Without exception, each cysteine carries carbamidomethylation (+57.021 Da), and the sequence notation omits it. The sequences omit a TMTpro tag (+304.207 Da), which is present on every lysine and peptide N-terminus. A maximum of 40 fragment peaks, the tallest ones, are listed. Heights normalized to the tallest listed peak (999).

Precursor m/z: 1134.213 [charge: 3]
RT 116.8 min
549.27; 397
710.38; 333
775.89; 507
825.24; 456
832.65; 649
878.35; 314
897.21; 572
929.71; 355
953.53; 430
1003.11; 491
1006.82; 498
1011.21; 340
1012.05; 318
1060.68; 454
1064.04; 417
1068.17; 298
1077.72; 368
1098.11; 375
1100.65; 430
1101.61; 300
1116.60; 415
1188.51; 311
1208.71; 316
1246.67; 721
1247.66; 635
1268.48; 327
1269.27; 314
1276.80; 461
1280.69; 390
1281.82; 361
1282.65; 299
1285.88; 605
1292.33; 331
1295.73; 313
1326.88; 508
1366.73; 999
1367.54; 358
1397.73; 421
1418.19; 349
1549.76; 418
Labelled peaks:
- 549.27: y4
- 878.35: y7 +ESI
- 1268.48: y10 +DM[Oxidation]Q
- 1068.17: y18^2
- 1366.73: b9
- 897.21: b13^2
- 953.53: b14^2 +L
- 1003.11: b15^2 +V
- 1326.88: b20^2
- 1367.54: b9 M+1
Putative peptide: DLCQVEESTALLELVQDM[Oxidation]QESINMER
Conf.: toss-up
Runners-up: nothing close
Observed mass: 3399.617 Da

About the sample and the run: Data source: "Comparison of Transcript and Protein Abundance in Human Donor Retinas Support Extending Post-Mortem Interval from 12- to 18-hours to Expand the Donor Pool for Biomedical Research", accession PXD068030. The biological source of the sample is Homo sapiens. Sample conditions: material: retina (macular punch inferior to fovea); mixed in multiplex: post-mortem interval 12 h and 18 h, 7 donors; fraction: high pH fraction 26% acetonitrile. The protease used was trypsin. Acquired on Orbitrap Eclipse with CID. Fragment tolerance: 0.5 m/z.